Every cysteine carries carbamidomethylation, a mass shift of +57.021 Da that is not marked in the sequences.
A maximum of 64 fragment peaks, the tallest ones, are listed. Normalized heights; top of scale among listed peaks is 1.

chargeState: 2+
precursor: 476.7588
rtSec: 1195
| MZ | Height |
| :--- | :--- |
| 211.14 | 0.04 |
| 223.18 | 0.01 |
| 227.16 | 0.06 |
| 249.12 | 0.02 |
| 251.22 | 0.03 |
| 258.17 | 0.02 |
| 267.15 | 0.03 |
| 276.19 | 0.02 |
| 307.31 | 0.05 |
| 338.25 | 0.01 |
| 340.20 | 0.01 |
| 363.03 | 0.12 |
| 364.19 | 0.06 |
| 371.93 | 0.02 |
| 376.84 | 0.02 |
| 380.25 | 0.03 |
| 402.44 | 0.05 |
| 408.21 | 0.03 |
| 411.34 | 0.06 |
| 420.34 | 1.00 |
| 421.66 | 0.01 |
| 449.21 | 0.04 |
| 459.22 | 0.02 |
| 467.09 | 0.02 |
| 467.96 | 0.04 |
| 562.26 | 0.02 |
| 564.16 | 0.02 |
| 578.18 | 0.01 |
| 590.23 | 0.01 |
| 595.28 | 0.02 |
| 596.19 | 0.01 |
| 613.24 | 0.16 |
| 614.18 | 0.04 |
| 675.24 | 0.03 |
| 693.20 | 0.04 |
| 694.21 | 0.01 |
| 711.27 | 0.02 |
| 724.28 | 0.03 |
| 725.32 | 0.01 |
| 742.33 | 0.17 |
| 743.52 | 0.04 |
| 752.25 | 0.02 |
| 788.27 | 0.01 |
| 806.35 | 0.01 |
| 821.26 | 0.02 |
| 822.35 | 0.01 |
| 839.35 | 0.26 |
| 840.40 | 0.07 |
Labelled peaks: b2 211.14, y5^2+ 307.31, y3 363.03, y7^2+ 420.34, a4 449.21, y5 613.24, y5 isotope 614.18, y6-H2O 724.28, y6 742.33, y6 isotope 743.52, y7 839.35, y7 isotope 840.40
Ranking:
1. LPEHLSEK (0.99)
Modified residues: none; Precursor error: +0.5 ppm; Protein's organism: Bacillus subtilis; Observed mass: 951.503 Da; Order taken from the database: H4-L5, S6-K8

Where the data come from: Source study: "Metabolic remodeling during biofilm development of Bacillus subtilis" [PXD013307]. Species of origin: Bacillus subtilis subsp. subtilis NCIB 3610 = ATCC 6051 = DSM 10. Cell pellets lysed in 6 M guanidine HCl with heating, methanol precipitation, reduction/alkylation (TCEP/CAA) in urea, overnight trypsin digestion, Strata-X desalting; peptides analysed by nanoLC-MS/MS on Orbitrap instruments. The sample: strain: NCIB 3610; material: pellicle biofilm cells; time: 28 h. The proteins had been digested by trypsin. Dissociation method: HCD. Fragments were measured at unit resolution, so match them within 0.5 m/z.